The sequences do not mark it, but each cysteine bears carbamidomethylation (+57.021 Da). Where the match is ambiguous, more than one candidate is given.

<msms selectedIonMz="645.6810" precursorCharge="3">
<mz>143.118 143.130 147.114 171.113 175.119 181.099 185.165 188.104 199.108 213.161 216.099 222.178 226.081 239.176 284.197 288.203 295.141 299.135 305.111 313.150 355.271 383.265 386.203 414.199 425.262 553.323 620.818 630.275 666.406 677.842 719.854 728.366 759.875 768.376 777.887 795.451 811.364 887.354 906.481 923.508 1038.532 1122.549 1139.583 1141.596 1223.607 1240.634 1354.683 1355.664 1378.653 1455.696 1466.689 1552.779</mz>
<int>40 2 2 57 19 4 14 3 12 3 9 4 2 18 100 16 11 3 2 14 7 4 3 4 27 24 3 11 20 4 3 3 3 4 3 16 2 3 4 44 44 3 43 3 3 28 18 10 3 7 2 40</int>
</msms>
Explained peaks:
  143.118 a2
  171.113 b2
  175.119 y1
  181.099 int PT-H2O
  185.165 int LV-CO
  188.104 int TN-CO
  199.108 int PT
  213.161 int LV
  216.099 int TN
  284.197 b3
  288.203 y2
  295.141 int PTN-H2O
  313.150 int PTN
  355.271 a4
  383.265 b4
  414.199 int PTNT
  425.262 y3
  553.323 y4
  620.818 y10 2+
  630.275 int PTNTTD
  666.406 y5
  677.842 y11 2+
  719.854 y12-NH3 2+
  728.366 y12 2+
  768.376 y13-NH3 2+
  795.451 y6
  906.481 y7-NH3
  923.508 y7
  1038.532 y8
  1122.549 y9-NH3
  1139.583 y9
  1223.607 y10-NH3
  1240.634 y10
  1354.683 y11
  1552.779 y13
Possible peptides:
- GLLVPTNTTDQELQHLR, probability 0.99
Modified residues: none | Error: -0.5 ppm | Cleavages seen: 15 of 16 | Order taken from the database: G1-L2

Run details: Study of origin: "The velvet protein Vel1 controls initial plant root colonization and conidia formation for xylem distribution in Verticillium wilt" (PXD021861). Derived from Verticillium dahliae JR2. Recorded for this sample: strain: JR2; material: mycelium; medium: potato dextrose medium; time: 72 h growth; extract: GFP-Trap affinity pull-down. The enzyme used for digestion was trypsin. Mass spectrometer used: Q Exactive HF. Multiply charged fragments may be listed at their singly charged m/z, since the data were charge-deconvoluted.